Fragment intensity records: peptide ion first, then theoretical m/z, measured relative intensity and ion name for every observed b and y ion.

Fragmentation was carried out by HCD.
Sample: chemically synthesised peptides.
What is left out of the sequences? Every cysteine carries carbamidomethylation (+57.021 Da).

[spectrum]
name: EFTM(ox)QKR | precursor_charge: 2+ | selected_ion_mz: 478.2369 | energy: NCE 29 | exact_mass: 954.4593
mass Abund annotation
175.119 63 y1
277.118 35 b2
303.214 20 y2
340.181 100 y5++
413.716 42 y6++
431.272 41 y3
578.308 13 y4
679.356 82 y5

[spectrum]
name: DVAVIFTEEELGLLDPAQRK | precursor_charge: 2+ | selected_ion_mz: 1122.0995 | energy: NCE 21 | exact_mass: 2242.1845
mass Abund annotation
286.140 6 b3
385.208 8 b4
498.292 6 b5
599.362 100 y5
645.361 4 b6
714.389 10 y6
827.473 6 y7
929.999 4 y16++
940.557 4 y8
997.579 10 y9
1004.494 7 b9
1049.047 5 b19++
1064.586 4 y19++
1110.663 3 y10
1133.536 10 b10
1246.620 10 b11
1303.642 12 b12
1416.726 13 b13
1529.810 13 b14
1598.838 4 y14
1644.837 13 b15
1745.907 3 y15

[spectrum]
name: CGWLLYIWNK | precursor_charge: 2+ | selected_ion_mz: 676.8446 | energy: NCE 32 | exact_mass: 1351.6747
mass Abund annotation
147.113 10 y1
218.059 49 b2
261.156 41 y2
404.139 100 b3
447.235 67 y3
517.223 22 b4
560.319 29 y4
630.307 7 b5
723.382 45 y5
793.370 5 b6
836.466 55 y6
949.551 45 y7
1135.630 12 y8
1192.651 8 y9

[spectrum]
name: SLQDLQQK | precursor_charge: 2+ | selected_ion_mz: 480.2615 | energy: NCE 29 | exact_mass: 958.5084
mass Abund annotation
147.113 13 y1
201.123 61 b2
258.661 2 y4++
275.171 25 y2
329.182 7 b3
380.203 17 y6++
403.230 16 y3
436.745 7 y7++
444.209 7 b4
516.314 31 y4
557.293 2 b5
631.341 70 y5
759.400 100 y6
872.484 2 y7

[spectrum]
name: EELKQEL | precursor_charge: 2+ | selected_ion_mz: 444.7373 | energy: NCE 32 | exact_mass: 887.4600
mass Abund annotation
132.102 100 y1
259.092 20 b2
261.145 3 y2
315.695 2 y5++
372.177 12 b3
389.203 17 y3
500.271 19 b4
517.298 55 y4
628.330 10 b5
630.382 25 y5
757.373 9 b6
759.425 7 y6

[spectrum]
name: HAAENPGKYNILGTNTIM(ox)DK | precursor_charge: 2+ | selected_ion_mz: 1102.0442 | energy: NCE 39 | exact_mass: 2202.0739
mass Abund annotation
147.113 12 y1
209.103 100 b2
280.140 24 b3
409.183 55 b4
522.259 6 y4
523.226 47 b5
541.754 2 b10++
598.296 3 b11++
620.279 2 b6
623.307 4 y5
677.300 5 b7
805.395 6 b8
895.419 5 y8
968.458 3 b9
1008.503 5 y9
1082.501 7 b10
1195.585 5 b11
1308.670 5 b12

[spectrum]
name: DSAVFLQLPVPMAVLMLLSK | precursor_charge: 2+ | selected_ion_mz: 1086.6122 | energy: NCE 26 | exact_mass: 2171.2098
mass Abund annotation
234.145 2 y2
274.103 6 b3
347.229 3 y3
373.172 15 b4
460.313 2 y4
520.240 16 b5
591.353 2 y5
633.324 18 b6
704.438 2 y6
761.383 16 b7
874.467 34 b8
900.530 1 y16++
1070.588 1 b10
1102.636 11 y10
1201.705 1 y11
1298.757 100 y12
1411.842 18 y13
1539.900 9 y14
1652.984 4 y15
1800.053 2 y16

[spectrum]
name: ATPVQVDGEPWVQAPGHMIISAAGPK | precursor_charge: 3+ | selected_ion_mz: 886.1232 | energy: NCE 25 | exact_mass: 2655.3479
mass Abund annotation
173.092 6 b2
244.166 4 y2
270.145 6 b3
369.213 10 b4
497.272 10 b5
589.821 16 y12++
596.340 12 b6
625.340 10 y13++
689.369 4 y14++
711.367 2 b7
738.903 4 y15++
768.389 4 b8
880.469 100 y17++
887.502 2 y9
897.431 8 b9
944.991 4 y18++
973.501 26 y19++
1031.015 59 y20++
1080.549 49 y21++
1144.578 33 y22++
1178.635 22 y12
1194.112 4 y23++
1242.639 8 y24++
1249.672 6 y13
1377.731 6 y14

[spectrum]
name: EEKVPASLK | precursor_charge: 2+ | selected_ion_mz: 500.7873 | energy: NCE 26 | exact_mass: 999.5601
mass Abund annotation
147.113 14 y1
259.092 5 b2
260.197 5 y2
347.229 4 y3
371.745 13 y7++
387.187 3 b3
418.266 3 y4
436.266 9 y8++
486.256 11 b4
515.319 100 y5
614.387 24 y6
742.482 16 y7
854.462 3 b8

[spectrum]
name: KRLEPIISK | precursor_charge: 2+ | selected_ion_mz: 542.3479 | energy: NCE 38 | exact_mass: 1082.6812
mass Abund annotation
147.113 54 y1
234.145 92 y2
264.169 4 b4++
285.203 6 b2
312.695 37 b5++
347.229 19 y3
369.237 21 b6++
527.330 33 b4
557.366 7 y5
624.383 14 b5
737.467 100 b6
850.551 36 b7
937.583 5 b8
955.594 10 y8

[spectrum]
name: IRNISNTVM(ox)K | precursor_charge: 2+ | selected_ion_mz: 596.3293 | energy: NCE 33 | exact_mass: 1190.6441
mass Abund annotation
147.113 35 y1
270.192 2 b2
292.679 3 b5++
294.148 66 y2
384.235 9 b3
393.217 8 y3
400.225 26 b7++
494.264 2 y4
497.319 21 b4
584.352 20 b5
695.339 2 y6
698.394 48 b6
799.442 100 b7
898.510 87 b8
1045.546 10 b9

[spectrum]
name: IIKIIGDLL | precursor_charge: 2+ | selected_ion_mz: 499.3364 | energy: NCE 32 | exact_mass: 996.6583
mass Abund annotation
132.102 100 y1
227.175 30 b2
245.186 31 y2
355.270 34 b3
377.247 7 b7++
468.354 53 b4
530.318 12 y5
581.438 17 b5
638.460 5 b6
643.403 4 y6
753.487 99 b7
771.497 77 y7
866.571 19 b8
884.582 22 y8